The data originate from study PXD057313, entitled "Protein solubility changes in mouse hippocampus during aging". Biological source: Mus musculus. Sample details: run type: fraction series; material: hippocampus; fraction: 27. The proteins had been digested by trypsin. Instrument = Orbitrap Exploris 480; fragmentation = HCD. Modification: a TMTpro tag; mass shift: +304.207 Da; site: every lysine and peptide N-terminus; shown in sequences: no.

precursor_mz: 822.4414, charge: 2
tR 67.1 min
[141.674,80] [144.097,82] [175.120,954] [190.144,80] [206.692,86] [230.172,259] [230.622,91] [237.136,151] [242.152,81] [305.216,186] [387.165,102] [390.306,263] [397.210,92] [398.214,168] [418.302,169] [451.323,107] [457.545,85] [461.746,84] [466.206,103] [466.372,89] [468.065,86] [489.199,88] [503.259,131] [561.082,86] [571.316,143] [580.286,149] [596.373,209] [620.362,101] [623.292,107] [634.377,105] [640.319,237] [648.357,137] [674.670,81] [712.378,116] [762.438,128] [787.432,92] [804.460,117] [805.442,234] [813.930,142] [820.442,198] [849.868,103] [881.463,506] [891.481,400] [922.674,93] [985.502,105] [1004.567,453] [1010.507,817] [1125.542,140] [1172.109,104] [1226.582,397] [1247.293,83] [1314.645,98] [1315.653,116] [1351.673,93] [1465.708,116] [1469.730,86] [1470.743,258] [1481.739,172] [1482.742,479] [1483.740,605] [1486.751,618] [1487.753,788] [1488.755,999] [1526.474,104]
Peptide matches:
  LTDEGAIHVNDR - 0.99
Modified residues: only the fixed ones | Formula: C63[13C]7H115N19[15N]2O24 | Calculated monoisotopic mass: 1642.8599 Da | Precursor mass error: +5.1 ppm | Explained intensity: 41% | Bonds covered: 9 of 11 | Observed mass: 1642.868 Da
Fragment annotation: {"y(1)": 175.12, "y(9)": 1010.51, "y(8)": 881.46, "b(7)": 1004.57, "b(6)": 891.48, "y(11)": 1226.58, "a(1)": 390.31, "y(5)": 640.32, "b(5)": 820.44, "tag ion": 305.22, "b(1)": 418.30, "b(8)^2": 571.32, "precursor-NH3^2": 813.93, "y(10)": 1125.54, "y(4)": 503.26, "y(5)-NH3": 623.29, "b(3)": 634.38, "int(HVND)": 466.21, "y(3)-NH3": 387.17, "int(GAI)": 242.15}